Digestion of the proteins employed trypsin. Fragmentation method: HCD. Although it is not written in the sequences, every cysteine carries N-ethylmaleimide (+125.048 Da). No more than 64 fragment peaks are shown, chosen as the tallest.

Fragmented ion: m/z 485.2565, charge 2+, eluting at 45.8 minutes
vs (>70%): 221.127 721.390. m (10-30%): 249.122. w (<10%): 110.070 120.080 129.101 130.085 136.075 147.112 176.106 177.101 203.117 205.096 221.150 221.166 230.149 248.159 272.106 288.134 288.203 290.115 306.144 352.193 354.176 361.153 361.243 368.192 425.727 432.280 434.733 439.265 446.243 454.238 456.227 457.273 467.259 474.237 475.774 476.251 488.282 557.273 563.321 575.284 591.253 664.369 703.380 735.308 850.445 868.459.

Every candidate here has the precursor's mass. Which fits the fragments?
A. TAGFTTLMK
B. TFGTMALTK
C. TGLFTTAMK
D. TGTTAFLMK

Best fit: B
b and y ions with a match: 3 for A, 11 for B, 3 for C and 3 for D.

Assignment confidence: 0.99
Labelled peaks:
m/z 120.08: imm. F
m/z 129.10: y1-18
m/z 130.09: y1-17
m/z 147.11: y1
m/z 177.10: internal FG-28
m/z 205.10: internal FG
m/z 221.13: a2
m/z 230.15: y2-18
m/z 248.16: y2
m/z 249.12: b2
m/z 272.11: internal GTM-18
m/z 288.13: b3-18
m/z 290.12: internal GTM
m/z 306.14: b3
m/z 352.19: y7-18^2+
m/z 361.15: internal GTMA
m/z 361.24: y3
m/z 425.73: y8-18^2+
m/z 432.28: y4
m/z 434.73: y8^2+
m/z 476.25: precursor-18^2+
m/z 563.32: y5
m/z 591.25: b6-18
m/z 664.37: y6
m/z 703.38: y7-18
m/z 721.39: y7
m/z 850.45: y8-18
m/z 868.46: y8